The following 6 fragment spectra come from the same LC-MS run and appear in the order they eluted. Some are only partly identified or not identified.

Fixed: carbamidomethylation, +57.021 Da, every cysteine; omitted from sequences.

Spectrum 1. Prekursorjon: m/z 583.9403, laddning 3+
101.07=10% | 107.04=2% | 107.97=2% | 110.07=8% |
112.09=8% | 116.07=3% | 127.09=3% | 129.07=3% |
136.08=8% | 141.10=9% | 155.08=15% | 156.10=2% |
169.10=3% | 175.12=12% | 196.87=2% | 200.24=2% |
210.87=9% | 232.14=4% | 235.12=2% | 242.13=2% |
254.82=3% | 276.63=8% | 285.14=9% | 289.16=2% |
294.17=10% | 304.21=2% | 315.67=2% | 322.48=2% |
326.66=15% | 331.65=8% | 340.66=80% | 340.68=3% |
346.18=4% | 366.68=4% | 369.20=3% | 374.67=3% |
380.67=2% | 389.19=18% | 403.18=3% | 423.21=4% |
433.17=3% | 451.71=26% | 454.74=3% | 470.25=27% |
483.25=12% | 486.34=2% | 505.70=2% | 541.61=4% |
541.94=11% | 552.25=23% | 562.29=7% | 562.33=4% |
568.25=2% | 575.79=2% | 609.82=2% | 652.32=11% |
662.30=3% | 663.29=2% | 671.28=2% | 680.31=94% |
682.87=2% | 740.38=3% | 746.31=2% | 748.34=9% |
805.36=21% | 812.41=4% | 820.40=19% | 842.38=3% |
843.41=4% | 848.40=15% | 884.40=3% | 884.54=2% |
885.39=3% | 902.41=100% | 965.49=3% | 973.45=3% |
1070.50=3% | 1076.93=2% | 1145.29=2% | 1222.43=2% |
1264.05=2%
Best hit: RHEEQPAPGYDTHGR
Certainty: almost certain
Modifications: none | Monoisotopic mass: 1748.7979 Da | Precursor error: +0.7 ppm
Assigned peaks: 175.12 (y1), 232.14 (y2), 369.20 (y3), 470.25 (y4), 748.34 (y6), 374.67 (y6++), 805.36 (y7), 403.18 (y7++), 902.41 (y8), 451.71 (y8++), 973.45 (y9), 1070.50 (y10), 294.17 (b2), 423.21 (b3), 552.25 (b4), 276.63 (b4++), 680.31 (b5), 340.66 (b5++), 389.19 (b6++), 848.40 (b7), 568.25 (y5-NH3), 884.40 (y8-H2O), 885.39 (y8-NH3), 662.30 (b5-H2O), 663.29 (b5-NH3), 331.65 (b5-H2O++), 380.67 (b6-NH3++), 652.32 (a5), 820.40 (a7), 127.09 (internal PG-CO), 141.10 (internal PA-CO), 155.08 (internal PG), 169.10 (internal PA), 433.17 (internal PGYD), 671.28 (internal PGYDTH), 101.07 (imm. Q), 110.07 (imm. H), 112.09 (imm. R-NH3), 136.08 (imm. Y)

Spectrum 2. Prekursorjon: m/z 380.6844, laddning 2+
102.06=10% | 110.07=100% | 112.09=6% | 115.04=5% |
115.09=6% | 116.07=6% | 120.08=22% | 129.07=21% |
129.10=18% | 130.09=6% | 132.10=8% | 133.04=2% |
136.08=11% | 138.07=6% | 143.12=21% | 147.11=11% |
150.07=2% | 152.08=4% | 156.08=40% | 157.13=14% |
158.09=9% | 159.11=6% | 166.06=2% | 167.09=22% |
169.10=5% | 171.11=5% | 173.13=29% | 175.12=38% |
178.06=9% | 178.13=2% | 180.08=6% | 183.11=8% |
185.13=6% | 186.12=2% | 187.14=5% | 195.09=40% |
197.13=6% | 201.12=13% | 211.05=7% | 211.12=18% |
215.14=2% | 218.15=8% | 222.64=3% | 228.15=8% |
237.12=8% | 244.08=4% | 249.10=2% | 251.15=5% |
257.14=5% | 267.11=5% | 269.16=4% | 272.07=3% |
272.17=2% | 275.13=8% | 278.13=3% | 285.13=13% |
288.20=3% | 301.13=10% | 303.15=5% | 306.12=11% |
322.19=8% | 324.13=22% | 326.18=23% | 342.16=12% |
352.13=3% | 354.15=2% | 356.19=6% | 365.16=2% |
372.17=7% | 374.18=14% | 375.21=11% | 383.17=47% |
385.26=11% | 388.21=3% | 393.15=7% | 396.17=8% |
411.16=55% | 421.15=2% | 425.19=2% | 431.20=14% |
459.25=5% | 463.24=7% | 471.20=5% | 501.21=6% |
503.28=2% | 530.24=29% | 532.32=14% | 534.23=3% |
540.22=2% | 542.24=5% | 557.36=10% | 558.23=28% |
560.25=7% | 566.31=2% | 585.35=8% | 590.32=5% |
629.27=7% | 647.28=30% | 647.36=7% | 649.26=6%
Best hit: LSEAGFH
Certainty: highly likely
Modifications: none | Monoisotopic mass: 759.3552 Da | Precursor error: -1.2 ppm
Assigned peaks: 156.08 (y1), 303.15 (y2), 431.20 (y4), 560.25 (y5), 647.28 (y6), 201.12 (b2), 138.07 (y1-H2O), 285.13 (y2-H2O), 342.16 (y3-H2O), 542.24 (y5-H2O), 629.27 (y6-H2O), 183.11 (b2-H2O), 173.13 (a2), 102.06 (imm. E), 110.07 (imm. H), 120.08 (imm. F)

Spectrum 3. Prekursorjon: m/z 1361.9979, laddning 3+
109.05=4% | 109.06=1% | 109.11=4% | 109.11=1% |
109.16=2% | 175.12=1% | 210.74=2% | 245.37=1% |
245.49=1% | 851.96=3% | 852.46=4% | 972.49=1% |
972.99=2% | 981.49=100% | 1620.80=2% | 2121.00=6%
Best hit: GYNPAEVGAAGKGYLWKAAGMNMEEEEELQQNLWGLK as its M+2 isotope
Certainty: less likely
Assigned peaks: 2121.00 (y17), 981.49 (b20++), 972.49 (b20-H2O++), 972.99 (b20-NH3++)

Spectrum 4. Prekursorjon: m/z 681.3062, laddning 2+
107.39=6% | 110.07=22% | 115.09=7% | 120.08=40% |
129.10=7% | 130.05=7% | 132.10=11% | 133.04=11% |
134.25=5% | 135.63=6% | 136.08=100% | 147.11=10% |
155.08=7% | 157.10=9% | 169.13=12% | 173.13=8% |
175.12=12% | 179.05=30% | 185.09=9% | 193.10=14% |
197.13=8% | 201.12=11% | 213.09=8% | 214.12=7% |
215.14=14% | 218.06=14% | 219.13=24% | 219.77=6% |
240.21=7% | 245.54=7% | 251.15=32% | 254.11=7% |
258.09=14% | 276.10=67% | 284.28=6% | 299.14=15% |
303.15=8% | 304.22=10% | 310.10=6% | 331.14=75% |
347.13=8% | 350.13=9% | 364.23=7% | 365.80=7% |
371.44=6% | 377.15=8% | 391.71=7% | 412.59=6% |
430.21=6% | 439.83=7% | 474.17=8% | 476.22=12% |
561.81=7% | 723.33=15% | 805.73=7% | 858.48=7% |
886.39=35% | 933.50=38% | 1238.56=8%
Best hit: LHLDEDYPCSL
Certainty: almost certain
Modifications: only the fixed ones | Monoisotopic mass: 1360.5969 Da | Precursor error: +0.7 ppm
Assigned peaks: 132.10 (y1), 219.13 (y2), 476.22 (y4), 251.15 (b2), 364.23 (b3), 723.33 (b6), 886.39 (b7), 201.12 (y2-H2O), 110.07 (imm. H), 133.04 (imm. C(cam)), 136.08 (imm. Y)

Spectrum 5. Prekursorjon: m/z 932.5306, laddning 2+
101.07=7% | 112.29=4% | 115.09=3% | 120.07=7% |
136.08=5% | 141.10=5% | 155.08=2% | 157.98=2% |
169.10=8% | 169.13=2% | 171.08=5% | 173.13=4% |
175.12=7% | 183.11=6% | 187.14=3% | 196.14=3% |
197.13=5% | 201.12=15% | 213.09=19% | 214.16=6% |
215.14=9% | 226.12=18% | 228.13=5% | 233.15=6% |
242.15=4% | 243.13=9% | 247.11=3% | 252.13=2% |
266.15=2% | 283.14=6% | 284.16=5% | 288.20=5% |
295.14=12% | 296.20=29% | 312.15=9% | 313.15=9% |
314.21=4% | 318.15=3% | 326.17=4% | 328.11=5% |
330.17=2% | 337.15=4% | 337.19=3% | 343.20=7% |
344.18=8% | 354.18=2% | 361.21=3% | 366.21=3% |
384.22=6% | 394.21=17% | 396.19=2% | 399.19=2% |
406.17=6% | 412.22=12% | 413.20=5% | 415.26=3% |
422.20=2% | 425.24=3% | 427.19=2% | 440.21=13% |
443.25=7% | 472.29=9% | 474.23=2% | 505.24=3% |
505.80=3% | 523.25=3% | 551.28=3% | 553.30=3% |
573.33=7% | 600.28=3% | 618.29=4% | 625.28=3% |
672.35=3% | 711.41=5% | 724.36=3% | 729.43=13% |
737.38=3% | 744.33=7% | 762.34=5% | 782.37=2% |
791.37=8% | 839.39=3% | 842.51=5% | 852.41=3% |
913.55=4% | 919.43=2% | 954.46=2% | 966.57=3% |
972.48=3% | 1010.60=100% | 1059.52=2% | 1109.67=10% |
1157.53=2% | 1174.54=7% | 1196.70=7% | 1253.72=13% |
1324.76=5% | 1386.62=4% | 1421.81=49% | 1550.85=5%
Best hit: VTIEPAGSVPALGVTPTVR
Certainty: almost certain
Modifications: none | Monoisotopic mass: 1863.0466 Da | Precursor error: +0.0 ppm
Assigned peaks: 175.12 (y1), 472.29 (y4), 573.33 (y5), 729.43 (y7), 842.51 (y8), 913.55 (y9), 1010.60 (y10), 505.80 (y10++), 1109.67 (y11), 1196.70 (y12), 1253.72 (y13), 1324.76 (y14), 1421.81 (y15), 711.41 (y15++), 1550.85 (y16), 201.12 (b2), 314.21 (b3), 443.25 (b4), 183.11 (b2-H2O), 296.20 (b3-H2O), 425.24 (b4-H2O), 737.38 (b8-H2O), 173.13 (a2), 415.26 (a4), 141.10 (internal PA-CO), 169.10 (internal PA), 169.13 (internal VP-CO), 187.14 (internal TI-CO), 197.13 (internal VP), 215.14 (internal TI), 226.12 (internal PAG), 242.15 (internal ALG), 243.13 (internal IE), 266.15 (internal SVP-H2O), 284.16 (internal SVP), 313.15 (internal PAGS), 326.17 (internal TIE-H2O), 344.18 (internal TIE), 412.22 (internal PAGSV)

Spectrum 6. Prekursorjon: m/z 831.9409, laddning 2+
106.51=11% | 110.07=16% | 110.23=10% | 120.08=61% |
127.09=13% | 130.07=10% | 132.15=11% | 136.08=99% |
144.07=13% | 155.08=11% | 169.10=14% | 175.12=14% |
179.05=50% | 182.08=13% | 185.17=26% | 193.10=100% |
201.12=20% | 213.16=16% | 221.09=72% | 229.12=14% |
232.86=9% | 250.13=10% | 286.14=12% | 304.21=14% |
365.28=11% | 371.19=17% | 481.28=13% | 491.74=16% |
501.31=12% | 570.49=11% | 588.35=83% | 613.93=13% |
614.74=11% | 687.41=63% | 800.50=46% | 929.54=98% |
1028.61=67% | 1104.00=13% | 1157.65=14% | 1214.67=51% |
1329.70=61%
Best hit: GYLDGEVELVSGVVAR
Certainty: almost certain
Modifications: none | Monoisotopic mass: 1661.8625 Da | Precursor error: +2.9 ppm
Assigned peaks: 175.12 (y1), 501.31 (y5), 588.35 (y6), 687.41 (y7), 800.50 (y8), 929.54 (y9), 1028.61 (y10), 1157.65 (y11), 1214.67 (y12), 1329.70 (y13), 221.09 (b2), 193.10 (a2), 185.17 (internal LV-CO), 201.12 (internal LD-CO), 213.16 (internal LV), 229.12 (internal LD), 286.14 (internal LDG), 136.08 (imm. Y)

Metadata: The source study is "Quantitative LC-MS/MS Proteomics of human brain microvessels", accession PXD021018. The sample was taken from Homo sapiens. Conditions of this sample: material: brain microvessels; extract: tryptic peptides (FASP). For digestion, trypsin was used. Mass spectrometer: Q Exactive HF. Fragmentation method: HCD.